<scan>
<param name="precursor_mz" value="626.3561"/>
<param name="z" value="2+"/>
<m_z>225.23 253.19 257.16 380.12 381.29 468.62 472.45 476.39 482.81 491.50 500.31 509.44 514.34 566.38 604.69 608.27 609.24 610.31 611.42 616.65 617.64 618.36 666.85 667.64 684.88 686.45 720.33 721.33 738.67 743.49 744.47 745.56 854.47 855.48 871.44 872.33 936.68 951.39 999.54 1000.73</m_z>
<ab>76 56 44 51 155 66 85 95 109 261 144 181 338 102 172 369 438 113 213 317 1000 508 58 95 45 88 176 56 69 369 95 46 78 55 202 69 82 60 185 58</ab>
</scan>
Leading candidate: (+26.02)-LLQQGTAPAQAK
Probability correct: 0.85
PTMs: an acetaldehyde adduct on the N-terminus
Theoretical neutral mass: 1250.6983 Da
Share of listed intensity explained: 52%
Backbone bonds with an ion: 5 of 11
From protein: Transcriptional repressor p66-alpha (GATAD2A, Q86YP4)
Organism: Homo sapiens
Order not fixed by the main ion series: L1-L2, T6-A7, P8-K12
Peak labels:
617.64,p-H2O²⁺
743.49,y8
514.34,y5
491.50,y10-H2O²⁺ or b4-H2O
871.44,y9
999.54,y10
509.44,b4
381.29,b3
500.31,y10²⁺
566.38,b5
744.47,y8 M+1
686.45,y7
854.47,y9-NH3
225.23,a2
872.33,y9 M+1
1000.73,y10 M+1
253.19,b2
855.48,y9-NH3 M+1

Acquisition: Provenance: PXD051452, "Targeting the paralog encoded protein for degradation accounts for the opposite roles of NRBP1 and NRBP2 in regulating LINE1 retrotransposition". Species of origin: Homo sapiens. Conditions of this sample: strain: MCF-7; material: cells; extract: immunoprecipitate, in-gel trypsin digest. The digesting enzyme was trypsin. Fragment tolerance: 0.5 m/z.